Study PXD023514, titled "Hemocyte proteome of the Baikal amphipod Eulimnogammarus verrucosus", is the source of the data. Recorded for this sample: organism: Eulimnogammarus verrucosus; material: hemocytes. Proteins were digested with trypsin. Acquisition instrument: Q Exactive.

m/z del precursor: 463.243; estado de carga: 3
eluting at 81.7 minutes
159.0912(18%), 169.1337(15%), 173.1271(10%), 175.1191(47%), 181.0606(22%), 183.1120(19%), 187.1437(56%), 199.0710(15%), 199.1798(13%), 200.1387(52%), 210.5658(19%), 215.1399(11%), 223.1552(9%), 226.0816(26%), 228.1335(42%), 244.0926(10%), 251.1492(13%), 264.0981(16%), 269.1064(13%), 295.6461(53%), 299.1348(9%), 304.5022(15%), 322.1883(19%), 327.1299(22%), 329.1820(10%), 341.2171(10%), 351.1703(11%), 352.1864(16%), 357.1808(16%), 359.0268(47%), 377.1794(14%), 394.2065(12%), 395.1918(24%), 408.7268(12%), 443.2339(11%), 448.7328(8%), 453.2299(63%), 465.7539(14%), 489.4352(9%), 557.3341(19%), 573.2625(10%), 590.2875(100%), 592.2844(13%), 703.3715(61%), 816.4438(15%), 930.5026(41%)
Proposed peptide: ENTINLIHMFR 99%
Modified residues: none | Elemental formula: C61H98N18O17S | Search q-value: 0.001 | Observed mass: 1386.707 Da
Fragment matches:
159.0912(18%) <none>, 169.1337(15%) <none>, 173.1271(10%) <none>, 175.1191(47%) <y1>, 181.0606(22%) <none>, 183.1120(19%) <none>, 187.1437(56%) <TI-CO internal>, 199.0710(15%) <none>, 199.1798(13%) <none>, 200.1387(52%) <IN-CO internal>, 210.5658(19%) <none>, 215.1399(11%) <TI internal>, 223.1552(9%) <IH-CO internal>, 226.0816(26%) <b2-H2O>, 228.1335(42%) <IN internal>, 244.0926(10%) <b2>, 251.1492(13%) <IH internal>, 264.0981(16%) <none>, 269.1064(13%) <HM internal>, 295.6461(53%) <y4^2+>, 299.1348(9%) <none>, 304.5022(15%) <none>, 322.1883(19%) <y2>, 327.1299(22%) <b3-H2O>, 329.1820(10%) <NTI internal>, 341.2171(10%) <INL internal>, 351.1703(11%) <none>, 352.1864(16%) <y5^2+>, 357.1808(16%) <none>, 359.0268(47%) <none>, 377.1794(14%) <none>, 394.2065(12%) <none>, 395.1918(24%) <none>, 408.7268(12%) <y6^2+>, 443.2339(11%) <none>, 448.7328(8%) <none>, 453.2299(63%) <y3>, 465.7539(14%) <y7^2+>, 489.4352(9%) <none>, 557.3341(19%) <none>, 573.2625(10%) <y4-NH3>, 590.2875(100%) <y4>, 592.2844(13%) <none>, 703.3715(61%) <y5>, 816.4438(15%) <y6>, 930.5026(41%) <y7>